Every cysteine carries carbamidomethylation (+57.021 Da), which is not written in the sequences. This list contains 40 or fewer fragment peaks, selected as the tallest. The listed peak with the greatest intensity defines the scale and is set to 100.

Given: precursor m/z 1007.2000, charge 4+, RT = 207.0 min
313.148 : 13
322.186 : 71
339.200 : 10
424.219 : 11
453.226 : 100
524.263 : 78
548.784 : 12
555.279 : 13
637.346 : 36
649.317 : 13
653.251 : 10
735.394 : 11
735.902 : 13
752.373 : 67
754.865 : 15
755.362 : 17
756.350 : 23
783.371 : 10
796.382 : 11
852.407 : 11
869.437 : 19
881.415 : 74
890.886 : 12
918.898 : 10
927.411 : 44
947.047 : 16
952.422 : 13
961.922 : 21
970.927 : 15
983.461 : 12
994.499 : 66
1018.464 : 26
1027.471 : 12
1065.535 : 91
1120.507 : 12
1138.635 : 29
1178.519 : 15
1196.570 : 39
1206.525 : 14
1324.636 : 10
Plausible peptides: {"[Acetyl]-M[Oxidation]AAISESNINLCGSHCGVSIGEDGPSQMALEDLAMFR": "90%"}
Chemical formula: C165H265N47O60S5
Monoisotopic mass: 4024.7733 Da
Mass error: -0.6 ppm
Residues the ladder does not order: M1-D23, P25-S26, F36-R37
Peak annotations: 313.148 (internal-PSQ), 322.186 (y2), 453.226 (y3), 524.263 (y4), 637.346 (y5), 752.373 (y6), 754.865 (y13++), 755.362 (y13++ isotope), 783.371 (y14++), 881.415 (y7), 994.499 (y8), 1065.535 (y9), 1196.570 (y10), 1324.636 (y11)

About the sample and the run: Taxon: Homo sapiens. Experimental condition: material: glioblastoma cell line cells. Fragmentation was carried out by HCD.